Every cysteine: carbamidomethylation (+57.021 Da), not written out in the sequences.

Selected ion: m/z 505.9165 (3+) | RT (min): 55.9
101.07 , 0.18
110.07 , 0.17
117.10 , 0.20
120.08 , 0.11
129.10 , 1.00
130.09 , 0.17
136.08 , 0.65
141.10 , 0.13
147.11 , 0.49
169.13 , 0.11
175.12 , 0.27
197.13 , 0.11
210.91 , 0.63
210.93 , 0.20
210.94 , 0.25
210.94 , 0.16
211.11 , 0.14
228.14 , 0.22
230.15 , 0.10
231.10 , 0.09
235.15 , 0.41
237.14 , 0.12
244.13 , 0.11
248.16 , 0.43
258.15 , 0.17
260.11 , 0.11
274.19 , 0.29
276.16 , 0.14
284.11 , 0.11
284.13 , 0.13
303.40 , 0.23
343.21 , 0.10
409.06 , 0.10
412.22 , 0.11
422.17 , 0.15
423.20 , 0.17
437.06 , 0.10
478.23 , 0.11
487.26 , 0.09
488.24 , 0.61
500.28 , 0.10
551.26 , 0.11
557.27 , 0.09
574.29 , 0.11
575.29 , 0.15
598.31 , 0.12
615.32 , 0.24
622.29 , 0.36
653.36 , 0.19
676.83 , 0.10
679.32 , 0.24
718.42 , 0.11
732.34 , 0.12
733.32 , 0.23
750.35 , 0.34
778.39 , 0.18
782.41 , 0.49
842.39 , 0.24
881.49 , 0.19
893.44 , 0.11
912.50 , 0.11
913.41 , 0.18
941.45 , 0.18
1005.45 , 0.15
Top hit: VPADKYYGAQTM[+15.9949]R, probability 99%
Elemental formula: C66H102N18O21S
Calculated monoisotopic mass: 1514.7188 Da
Bonds covered: 8 of 12
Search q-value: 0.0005
Protein match: fumarate hydratase (Fum1, Q8SXM1)
Residues: 46-58
Organism: Drosophila melanogaster
Measured neutral mass: 1514.728 Da
Interpreted peaks:
101.07 , 0.18 [immonium Q]
110.07 , 0.17 [?]
117.10 , 0.20 [?]
120.08 , 0.11 [?]
129.10 , 1.00 [?]
130.09 , 0.17 [?]
136.08 , 0.65 [immonium Y]
141.10 , 0.13 [?]
147.11 , 0.49 [?]
169.13 , 0.11 [a_2]
175.12 , 0.27 [y_1]
197.13 , 0.11 [b_2]
210.91 , 0.63 [?]
210.93 , 0.20 [?]
210.94 , 0.25 [?]
210.94 , 0.16 [?]
211.11 , 0.14 [?]
228.14 , 0.22 [?]
230.15 , 0.10 [?]
231.10 , 0.09 [?]
235.15 , 0.41 [?]
237.14 , 0.12 [?]
244.13 , 0.11 [?]
248.16 , 0.43 [?]
258.15 , 0.17 [?]
260.11 , 0.11 [?]
274.19 , 0.29 [?]
276.16 , 0.14 [?]
284.11 , 0.11 [?]
284.13 , 0.13 [?]
303.40 , 0.23 [?]
343.21 , 0.10 [?]
409.06 , 0.10 [?]
412.22 , 0.11 [?]
422.17 , 0.15 [?]
423.20 , 0.17 [y_3]
437.06 , 0.10 [?]
478.23 , 0.11 [?]
487.26 , 0.09 [y_4-CH4SO]
488.24 , 0.61 [?]
500.28 , 0.10 [?]
551.26 , 0.11 [y_4]
557.27 , 0.09 [?]
574.29 , 0.11 [?]
575.29 , 0.15 [?]
598.31 , 0.12 [?]
615.32 , 0.24 [y_6-CH4SO]
622.29 , 0.36 [y_5]
653.36 , 0.19 [?]
676.83 , 0.10 [?]
679.32 , 0.24 [y_6]
718.42 , 0.11 [?]
732.34 , 0.12 [?]
733.32 , 0.23 [?]
750.35 , 0.34 [?]
778.39 , 0.18 [y_7-CH4SO]
782.41 , 0.49 [?]
842.39 , 0.24 [y_7]
881.49 , 0.19 [?]
893.44 , 0.11 [?]
912.50 , 0.11 [?]
913.41 , 0.18 [?]
941.45 , 0.18 [y_8-CH4SO]
1005.45 , 0.15 [y_8]
Probable co-eluting peptide: VYQSLCDK [z=2] - y_1 147.11, y_3 422.17, b_4 478.23, y_6 750.35, y_7 913.41

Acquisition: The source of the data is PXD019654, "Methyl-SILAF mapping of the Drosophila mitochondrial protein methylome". The sample is from Drosophila melanogaster. Protease for the digest: trypsin. Precursor fragmentation: HCD.